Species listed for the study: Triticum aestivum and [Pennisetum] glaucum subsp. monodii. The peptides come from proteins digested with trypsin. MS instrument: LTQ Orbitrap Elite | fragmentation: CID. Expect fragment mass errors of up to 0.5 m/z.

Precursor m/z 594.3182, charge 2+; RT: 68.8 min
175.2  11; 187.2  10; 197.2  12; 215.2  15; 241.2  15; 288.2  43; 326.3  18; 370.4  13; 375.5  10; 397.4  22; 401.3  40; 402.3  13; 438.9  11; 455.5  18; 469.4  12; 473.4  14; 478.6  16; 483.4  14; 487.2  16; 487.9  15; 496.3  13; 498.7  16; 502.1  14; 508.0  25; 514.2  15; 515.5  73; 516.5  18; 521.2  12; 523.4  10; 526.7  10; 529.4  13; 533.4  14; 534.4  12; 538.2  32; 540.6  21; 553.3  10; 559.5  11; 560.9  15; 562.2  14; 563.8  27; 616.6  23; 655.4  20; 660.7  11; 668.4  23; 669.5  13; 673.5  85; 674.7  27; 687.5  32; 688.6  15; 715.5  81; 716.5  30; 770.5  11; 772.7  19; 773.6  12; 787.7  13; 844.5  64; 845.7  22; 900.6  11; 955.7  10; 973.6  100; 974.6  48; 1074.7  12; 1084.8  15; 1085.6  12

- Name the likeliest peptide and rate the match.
  LTEEEANLLR [almost certain, 99%]

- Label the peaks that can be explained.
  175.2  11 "y1"; 187.2  10 "a2"; 197.2  12 "b2-18"; 215.2  15 "b2"; 241.2  15 "unknown"; 288.2  43 "y2"; 326.3  18 "b3-18"; 370.4  13 "unknown"; 375.5  10 "unknown"; 397.4  22 "unknown"; 401.3  40 "y3"; 402.3  13 "y3 isotope"; 438.9  11 "unknown"; 455.5  18 "unknown"; 469.4  12 "unknown"; 473.4  14 "b4"; 478.6  16 "unknown"; 483.4  14 "unknown"; 487.2  16 "unknown"; 487.9  15 "unknown"; 496.3  13 "unknown"; 498.7  16 "unknown"; 502.1  14 "unknown"; 508.0  25 "unknown"; 514.2  15 "unknown"; 515.5  73 "y4"; 516.5  18 "y4 isotope"; 521.2  12 "unknown"; 523.4  10 "unknown"; 526.7  10 "unknown"; 529.4  13 "unknown"; 533.4  14 "unknown"; 534.4  12 "unknown"; 538.2  32 "y9(2+)"; 540.6  21 "unknown"; 553.3  10 "unknown"; 559.5  11 "unknown"; 560.9  15 "unknown"; 562.2  14 "unknown"; 563.8  27 "unknown"; 616.6  23 "unknown"; 655.4  20 "b6-18"; 660.7  11 "unknown"; 668.4  23 "unknown"; 669.5  13 "unknown"; 673.5  85 "b6"; 674.7  27 "b6 isotope"; 687.5  32 "unknown"; 688.6  15 "unknown"; 715.5  81 "y6"; 716.5  30 "y6 isotope"; 770.5  11 "b7-17"; 772.7  19 "unknown"; 773.6  12 "unknown"; 787.7  13 "unknown"; 844.5  64 "y7"; 845.7  22 "y7 isotope"; 900.6  11 "b8"; 955.7  10 "unknown"; 973.6  100 "y8"; 974.6  48 "y8 isotope"; 1074.7  12 "y9"; 1084.8  15 "unknown"; 1085.6  12 "unknown"